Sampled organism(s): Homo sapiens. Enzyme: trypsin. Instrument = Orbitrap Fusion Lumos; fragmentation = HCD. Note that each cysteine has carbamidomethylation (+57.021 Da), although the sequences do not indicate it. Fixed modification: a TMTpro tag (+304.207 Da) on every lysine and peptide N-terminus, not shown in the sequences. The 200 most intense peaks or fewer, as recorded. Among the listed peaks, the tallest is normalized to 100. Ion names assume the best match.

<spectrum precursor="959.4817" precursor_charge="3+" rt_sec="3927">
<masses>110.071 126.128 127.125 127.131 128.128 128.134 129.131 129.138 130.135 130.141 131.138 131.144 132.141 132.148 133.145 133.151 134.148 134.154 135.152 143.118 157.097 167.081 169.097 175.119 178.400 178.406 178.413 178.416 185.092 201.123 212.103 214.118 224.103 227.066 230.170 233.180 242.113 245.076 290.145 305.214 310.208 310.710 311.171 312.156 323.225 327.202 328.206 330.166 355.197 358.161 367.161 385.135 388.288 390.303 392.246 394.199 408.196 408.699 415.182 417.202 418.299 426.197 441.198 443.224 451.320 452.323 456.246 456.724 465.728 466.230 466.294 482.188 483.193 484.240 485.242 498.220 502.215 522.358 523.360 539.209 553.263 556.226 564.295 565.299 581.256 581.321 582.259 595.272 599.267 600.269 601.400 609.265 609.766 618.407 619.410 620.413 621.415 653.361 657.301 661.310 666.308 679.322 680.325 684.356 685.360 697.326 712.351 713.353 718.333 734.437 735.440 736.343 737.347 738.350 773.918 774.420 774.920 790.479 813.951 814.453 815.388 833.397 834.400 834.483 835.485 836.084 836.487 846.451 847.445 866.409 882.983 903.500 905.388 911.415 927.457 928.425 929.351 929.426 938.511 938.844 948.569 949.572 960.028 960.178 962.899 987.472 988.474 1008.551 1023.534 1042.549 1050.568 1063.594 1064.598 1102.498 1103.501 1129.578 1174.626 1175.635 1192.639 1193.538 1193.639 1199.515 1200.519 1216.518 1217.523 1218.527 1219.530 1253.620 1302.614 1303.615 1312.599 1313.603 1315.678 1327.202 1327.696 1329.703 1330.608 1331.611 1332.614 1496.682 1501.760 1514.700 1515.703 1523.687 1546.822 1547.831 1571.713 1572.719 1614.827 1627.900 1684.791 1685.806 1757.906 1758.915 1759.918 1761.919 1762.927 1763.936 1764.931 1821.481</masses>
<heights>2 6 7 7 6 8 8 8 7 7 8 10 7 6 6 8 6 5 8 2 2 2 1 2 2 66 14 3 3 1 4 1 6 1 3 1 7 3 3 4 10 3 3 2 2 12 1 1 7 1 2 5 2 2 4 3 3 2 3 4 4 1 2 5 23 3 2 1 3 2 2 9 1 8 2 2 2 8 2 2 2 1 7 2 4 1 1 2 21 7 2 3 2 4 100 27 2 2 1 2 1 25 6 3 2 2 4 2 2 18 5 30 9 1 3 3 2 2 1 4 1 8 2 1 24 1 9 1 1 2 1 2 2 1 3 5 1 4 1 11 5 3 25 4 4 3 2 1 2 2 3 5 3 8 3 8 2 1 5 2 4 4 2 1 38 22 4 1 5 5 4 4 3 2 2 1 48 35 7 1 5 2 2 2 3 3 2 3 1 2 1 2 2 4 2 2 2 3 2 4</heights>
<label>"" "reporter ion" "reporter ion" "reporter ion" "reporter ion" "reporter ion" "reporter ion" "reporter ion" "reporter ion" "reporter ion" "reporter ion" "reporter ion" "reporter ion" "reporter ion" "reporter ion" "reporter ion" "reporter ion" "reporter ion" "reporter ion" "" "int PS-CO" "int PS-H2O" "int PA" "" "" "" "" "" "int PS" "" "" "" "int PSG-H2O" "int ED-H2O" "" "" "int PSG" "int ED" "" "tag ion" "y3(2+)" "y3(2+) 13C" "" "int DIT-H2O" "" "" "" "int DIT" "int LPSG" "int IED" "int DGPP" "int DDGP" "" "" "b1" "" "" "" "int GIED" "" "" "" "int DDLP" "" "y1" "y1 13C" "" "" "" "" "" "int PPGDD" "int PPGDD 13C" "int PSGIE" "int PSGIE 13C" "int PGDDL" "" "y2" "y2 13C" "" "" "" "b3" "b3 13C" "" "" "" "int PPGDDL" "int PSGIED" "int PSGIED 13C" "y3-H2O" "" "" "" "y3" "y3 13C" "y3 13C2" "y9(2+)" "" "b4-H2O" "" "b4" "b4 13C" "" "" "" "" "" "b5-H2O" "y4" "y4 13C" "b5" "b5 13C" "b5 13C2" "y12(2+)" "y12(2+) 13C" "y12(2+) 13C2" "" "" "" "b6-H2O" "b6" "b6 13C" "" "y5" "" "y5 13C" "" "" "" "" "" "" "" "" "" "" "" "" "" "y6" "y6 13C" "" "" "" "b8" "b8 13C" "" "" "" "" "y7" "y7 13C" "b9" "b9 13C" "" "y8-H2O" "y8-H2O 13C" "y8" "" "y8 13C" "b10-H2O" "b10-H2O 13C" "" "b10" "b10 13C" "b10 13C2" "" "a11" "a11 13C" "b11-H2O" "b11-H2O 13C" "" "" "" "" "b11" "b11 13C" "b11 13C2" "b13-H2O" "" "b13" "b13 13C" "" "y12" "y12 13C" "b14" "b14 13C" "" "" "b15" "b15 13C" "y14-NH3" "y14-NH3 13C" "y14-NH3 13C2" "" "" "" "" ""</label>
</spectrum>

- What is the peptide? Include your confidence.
  SGDDGPPGDDLPSGIEDITDPAK
Match confidence: 0.99
Alternatives: none

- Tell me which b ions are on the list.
  b1, b3, b4, b5, b6, b8, b9, b10, b11, b13, b14 and b15.

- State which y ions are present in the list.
  y1, y2, y3, y4, y5, y6, y7, y8, y9 and y12.